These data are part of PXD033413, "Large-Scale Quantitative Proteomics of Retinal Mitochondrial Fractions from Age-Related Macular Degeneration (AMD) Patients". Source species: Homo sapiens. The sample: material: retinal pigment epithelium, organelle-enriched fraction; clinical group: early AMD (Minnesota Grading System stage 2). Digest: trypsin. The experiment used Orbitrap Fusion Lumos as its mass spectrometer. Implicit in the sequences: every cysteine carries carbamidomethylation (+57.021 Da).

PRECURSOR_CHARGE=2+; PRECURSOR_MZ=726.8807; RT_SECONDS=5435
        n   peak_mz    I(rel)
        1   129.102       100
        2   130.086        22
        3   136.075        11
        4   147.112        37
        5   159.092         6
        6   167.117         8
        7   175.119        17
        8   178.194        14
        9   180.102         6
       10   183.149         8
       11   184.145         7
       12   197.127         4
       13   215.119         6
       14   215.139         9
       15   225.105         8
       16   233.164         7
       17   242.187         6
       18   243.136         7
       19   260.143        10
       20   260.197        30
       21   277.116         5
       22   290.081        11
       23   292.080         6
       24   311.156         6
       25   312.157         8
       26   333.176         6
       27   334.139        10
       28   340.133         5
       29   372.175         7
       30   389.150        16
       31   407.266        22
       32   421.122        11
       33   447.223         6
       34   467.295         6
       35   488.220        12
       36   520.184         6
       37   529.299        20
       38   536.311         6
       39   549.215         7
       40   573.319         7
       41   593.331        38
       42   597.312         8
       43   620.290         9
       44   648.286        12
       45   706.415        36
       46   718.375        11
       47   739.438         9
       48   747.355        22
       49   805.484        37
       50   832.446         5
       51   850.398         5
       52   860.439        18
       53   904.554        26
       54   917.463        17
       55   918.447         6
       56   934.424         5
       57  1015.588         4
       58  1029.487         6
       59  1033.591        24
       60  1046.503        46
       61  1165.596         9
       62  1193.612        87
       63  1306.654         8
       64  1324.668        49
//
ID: KMCEVVLGEFLK [confident, 99%]
Mods: only the fixed ones
Monoisotopic mass: 1451.7516 Da
Error: -3.3 ppm
Share of listed intensity explained: 77%
Cleavages seen: 11 of 11
Protein match: Protein VAC14 homolog (VAC14, Q08AM6)
Taxon: Homo sapiens
Measured neutral mass: 1451.747 Da
Peaks accounted for: {"129.10": "y1-H2O", "130.09": "y1-NH3", "147.11": "y1", "242.19": "y2-H2O", "260.14": "b2", "260.20": "y2", "290.08": "int(CE)", "292.08": "int(MC)", "334.14": "int(GEF)", "389.15": "int(CEV)", "407.27": "y3", "421.12": "int(MCE)", "447.22": "int(LGEF)", "488.22": "int(CEVV)", "536.31": "y4", "549.22": "b4", "593.33": "y5", "597.31": "y10++", "620.29": "a5", "648.29": "b5", "706.42": "y6", "718.38": "prec-NH3++", "747.36": "b6", "805.48": "y7", "832.45": "a7", "860.44": "b7", "904.55": "y8", "917.46": "b8", "1015.59": "y9-H2O", "1029.49": "b9-NH3", "1033.59": "y9", "1046.50": "b9", "1193.61": "y10", "1306.65": "b11", "1324.67": "y11"}